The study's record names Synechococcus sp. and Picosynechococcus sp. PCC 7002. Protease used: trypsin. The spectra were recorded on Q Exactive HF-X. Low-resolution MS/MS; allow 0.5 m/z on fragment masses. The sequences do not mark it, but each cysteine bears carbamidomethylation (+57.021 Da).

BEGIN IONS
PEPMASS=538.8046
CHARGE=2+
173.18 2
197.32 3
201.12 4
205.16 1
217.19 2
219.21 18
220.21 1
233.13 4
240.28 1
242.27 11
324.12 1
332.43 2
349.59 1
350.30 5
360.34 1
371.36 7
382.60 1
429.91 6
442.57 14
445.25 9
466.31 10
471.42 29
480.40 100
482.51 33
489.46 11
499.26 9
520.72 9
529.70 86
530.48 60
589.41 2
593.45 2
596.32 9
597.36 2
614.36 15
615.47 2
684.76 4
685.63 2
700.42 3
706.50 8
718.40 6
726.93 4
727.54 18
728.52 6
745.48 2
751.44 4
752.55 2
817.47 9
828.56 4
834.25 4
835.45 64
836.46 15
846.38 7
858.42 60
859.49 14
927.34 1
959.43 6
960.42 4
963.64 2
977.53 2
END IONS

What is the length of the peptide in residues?
9 residues.

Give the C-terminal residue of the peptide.
Valine (V)

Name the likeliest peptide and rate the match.
IKEKDIMTV
How sure: 99%

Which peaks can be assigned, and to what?
  480.40 b8(2+)
  529.70 p-18(2+)
  835.45 y7
  858.42 b7
  482.51 y8(2+)
  471.42 a4 or b8-18(2+)
  219.21 y2
  727.54 b6
  614.36 b5
  836.46 y7 13C
  859.49 b7 13C
  242.27 b2
  817.47 y7-18
  499.26 b4
  596.32 b5-18
  445.25 y4-18
  706.50 y6
  371.36 b3
  959.43 b8
  728.52 b6 13C
  350.30 y3
  201.12 y2-18
  960.42 b8 13C
  615.47 b5 13C
  963.64 y8

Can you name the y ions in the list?
y2, y3, y6, y7 and y8.